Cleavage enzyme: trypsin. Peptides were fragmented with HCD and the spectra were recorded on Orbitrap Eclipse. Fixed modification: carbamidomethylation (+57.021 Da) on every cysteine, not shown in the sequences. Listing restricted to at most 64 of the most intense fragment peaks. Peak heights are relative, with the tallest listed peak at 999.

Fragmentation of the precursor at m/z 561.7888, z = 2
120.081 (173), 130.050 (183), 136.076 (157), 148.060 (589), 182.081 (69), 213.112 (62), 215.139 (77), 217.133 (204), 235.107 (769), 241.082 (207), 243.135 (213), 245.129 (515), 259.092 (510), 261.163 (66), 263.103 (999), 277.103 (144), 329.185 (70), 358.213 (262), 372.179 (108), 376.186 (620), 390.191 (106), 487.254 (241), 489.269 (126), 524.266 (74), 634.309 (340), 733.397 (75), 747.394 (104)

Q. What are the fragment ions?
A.
148.060 → y1 +E
277.103 → y2 +E
390.191 → y3 +L
634.309 → y5 +PF
747.394 → y6 +L
263.103 → b2 +DF
376.186 → b3 +L
489.269 → b4 +L
733.397 → b6 +PF
130.050 → y1-H2O
259.092 → y2-H2O
372.179 → y3-H2O
235.107 → a2
215.139 → int. LE-CO
217.133 → int. PF-CO
243.135 → int. LE
245.129 → int. PF
358.213 → int. LPF
487.254 → int. PFLE
120.081 → imm F

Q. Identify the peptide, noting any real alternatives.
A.
1) DFLLPFLEE - firm

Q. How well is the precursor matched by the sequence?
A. A theoretical m/z of 561.7895 puts the error at -1.3 ppm.